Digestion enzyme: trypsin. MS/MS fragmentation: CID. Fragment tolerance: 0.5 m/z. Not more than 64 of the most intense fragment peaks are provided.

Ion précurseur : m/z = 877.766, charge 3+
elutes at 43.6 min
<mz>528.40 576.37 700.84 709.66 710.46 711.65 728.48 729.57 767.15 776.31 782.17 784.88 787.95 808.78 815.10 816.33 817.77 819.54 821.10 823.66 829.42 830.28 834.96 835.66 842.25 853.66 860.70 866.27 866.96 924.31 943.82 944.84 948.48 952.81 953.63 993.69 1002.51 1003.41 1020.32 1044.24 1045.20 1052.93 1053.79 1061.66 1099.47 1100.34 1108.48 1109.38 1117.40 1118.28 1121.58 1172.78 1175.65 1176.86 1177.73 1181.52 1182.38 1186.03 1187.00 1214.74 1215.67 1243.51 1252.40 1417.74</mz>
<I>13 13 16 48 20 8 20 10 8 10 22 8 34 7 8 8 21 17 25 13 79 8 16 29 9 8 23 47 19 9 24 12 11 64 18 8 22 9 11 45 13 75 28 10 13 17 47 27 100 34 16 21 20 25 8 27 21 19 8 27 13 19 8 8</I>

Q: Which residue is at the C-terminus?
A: K, that is, lysine.

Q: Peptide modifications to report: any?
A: Nope.

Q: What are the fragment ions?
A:
576.37 → y5
819.54 → y7 +NE
948.48 → y8 +E
1061.66 → y9 +L
1175.65 → y10 +N
1417.74 → y12 +NK
709.66 → y12^2+
767.15 → y13^2+ +D
817.77 → y14^2+ +T
866.96 → y15^2+ +V
924.31 → y16^2+ +N
952.81 → y17^2+ +G
1052.93 → y19^2+ +TV
1117.40 → y20^2+ +E
1181.52 → y21^2+ +K
787.95 → y21^3+
528.40 → b5
728.48 → b7 +TV
1099.47 → b11
1214.74 → b12 +D
1186.03 → b22^2+
1243.51 → b23^2+ +D
829.42 → b23^3+
729.57 → b7 M+1
1215.67 → b12 M+1

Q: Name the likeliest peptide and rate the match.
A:
1. GNVKETVGNVTDNKNLENEGKEDK, very strong, 99%